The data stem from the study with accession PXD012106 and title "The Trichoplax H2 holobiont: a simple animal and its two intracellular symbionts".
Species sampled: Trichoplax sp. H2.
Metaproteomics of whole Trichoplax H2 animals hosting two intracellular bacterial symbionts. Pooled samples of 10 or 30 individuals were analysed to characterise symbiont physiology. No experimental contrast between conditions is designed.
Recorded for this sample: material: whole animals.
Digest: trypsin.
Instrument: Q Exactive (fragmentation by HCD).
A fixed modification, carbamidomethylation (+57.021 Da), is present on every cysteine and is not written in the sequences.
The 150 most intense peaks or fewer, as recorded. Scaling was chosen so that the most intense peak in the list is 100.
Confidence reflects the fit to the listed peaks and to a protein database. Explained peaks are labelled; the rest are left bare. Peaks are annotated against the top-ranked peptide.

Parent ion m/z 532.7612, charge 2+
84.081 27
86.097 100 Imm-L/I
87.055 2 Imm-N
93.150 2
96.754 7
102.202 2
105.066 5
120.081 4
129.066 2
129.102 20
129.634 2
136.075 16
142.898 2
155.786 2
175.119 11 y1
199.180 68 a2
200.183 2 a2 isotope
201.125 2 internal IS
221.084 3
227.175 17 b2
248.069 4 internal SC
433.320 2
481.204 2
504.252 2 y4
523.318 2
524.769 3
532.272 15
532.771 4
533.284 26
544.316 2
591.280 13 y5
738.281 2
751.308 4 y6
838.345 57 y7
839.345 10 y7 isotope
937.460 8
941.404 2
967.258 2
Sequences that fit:
#1 LISCSNNTR, probability 99%
Calculated mass: 1063.5080 Da | Precursor mass error: -0.2 ppm | Share of listed intensity explained: 64% | Backbone bonds with an ion: 5 of 8 | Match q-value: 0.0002 | Protein match: PDZ domain-containing protein (TRIADDRAFT_24172, B3RV62) | Residues the ladder does not order: N6-T8